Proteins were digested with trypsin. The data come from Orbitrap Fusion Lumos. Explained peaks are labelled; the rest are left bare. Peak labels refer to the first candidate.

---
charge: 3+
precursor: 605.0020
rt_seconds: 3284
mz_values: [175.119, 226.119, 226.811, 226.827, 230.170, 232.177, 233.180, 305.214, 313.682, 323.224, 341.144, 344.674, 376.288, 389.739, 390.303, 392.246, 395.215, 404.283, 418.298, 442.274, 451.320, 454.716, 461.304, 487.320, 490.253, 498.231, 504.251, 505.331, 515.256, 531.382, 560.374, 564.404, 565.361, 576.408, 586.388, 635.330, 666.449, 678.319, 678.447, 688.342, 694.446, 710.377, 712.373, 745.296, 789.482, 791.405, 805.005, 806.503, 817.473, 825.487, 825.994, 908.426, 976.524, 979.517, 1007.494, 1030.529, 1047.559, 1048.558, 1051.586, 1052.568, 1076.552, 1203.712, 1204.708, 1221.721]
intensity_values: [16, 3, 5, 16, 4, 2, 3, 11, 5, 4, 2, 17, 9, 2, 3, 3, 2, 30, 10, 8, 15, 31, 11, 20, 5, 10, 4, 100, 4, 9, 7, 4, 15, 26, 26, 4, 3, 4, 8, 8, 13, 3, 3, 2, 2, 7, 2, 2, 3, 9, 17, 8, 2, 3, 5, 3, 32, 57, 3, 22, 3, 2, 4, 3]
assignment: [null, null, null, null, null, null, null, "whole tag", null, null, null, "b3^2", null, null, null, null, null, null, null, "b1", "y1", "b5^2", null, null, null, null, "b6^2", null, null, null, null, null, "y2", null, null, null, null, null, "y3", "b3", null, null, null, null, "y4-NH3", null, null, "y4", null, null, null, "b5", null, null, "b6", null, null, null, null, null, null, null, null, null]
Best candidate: (tmtpro)-HMDYGVQINK(tmtpro)
Match probability: 99%
PTMs: a TMTpro tag on the N-terminus and a TMTpro tag on K10 | Formula: C68[13C]14H131N17[15N]4O22S | Share of listed intensity explained: 20% | Backbone bonds with an ion: 7 of 9 | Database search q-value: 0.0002 | Neutral mass: 1811.984 Da | Residues the ladder does not order: M2-D3, Y4-G5